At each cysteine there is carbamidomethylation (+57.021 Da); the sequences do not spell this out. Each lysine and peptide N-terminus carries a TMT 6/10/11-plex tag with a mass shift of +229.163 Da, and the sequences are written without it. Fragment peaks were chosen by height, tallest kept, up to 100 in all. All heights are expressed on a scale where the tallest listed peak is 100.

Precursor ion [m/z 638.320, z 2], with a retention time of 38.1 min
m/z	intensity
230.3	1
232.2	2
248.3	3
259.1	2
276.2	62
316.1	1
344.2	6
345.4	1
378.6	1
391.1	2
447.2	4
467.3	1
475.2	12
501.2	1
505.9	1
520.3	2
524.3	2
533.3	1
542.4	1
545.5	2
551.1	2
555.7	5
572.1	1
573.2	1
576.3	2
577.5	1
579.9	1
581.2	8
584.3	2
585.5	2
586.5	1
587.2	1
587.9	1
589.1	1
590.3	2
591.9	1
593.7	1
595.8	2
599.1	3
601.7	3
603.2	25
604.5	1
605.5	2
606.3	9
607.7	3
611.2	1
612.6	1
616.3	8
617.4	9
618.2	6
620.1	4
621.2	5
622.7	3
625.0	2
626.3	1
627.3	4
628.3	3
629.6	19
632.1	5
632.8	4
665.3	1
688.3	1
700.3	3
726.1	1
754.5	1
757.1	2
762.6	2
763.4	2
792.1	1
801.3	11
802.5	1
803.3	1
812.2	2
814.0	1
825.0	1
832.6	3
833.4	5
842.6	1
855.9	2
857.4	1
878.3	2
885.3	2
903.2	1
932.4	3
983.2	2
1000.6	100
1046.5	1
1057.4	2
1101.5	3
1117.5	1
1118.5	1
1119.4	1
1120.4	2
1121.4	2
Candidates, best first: {"NMPQGGADTR": "99%"}
Mods: only the fixed ones; Formula: C48[13C]4H87N16[15N]O18S; Bond coverage: 6 of 9; Protein: Maintenance of ploidy protein mob1 (PAPYR_6537, A0ABQ8UF37); Location: 16-25; Residues the ladder does not order: P3-Q4, G5-A7
Assignments:
276.2	y2
344.2	b1
447.2	a2
475.2	b2
576.3	y6
629.6	prec-H2O^2
700.3	b4
801.3	y8
885.3	b7
932.4	y9
1000.6	b8
1101.5	b9

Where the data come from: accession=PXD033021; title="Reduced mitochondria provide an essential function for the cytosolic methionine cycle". The biological source of the sample is Paratrimastix pyriformis. Recorded for this sample: material: cells; tmt channels: differential centrifugation subcellular fractions (LOPIT). The digestion used trypsin. Spectra were recorded on Orbitrap Fusion using CID fragmentation. Expect fragment mass errors of up to 0.5 m/z.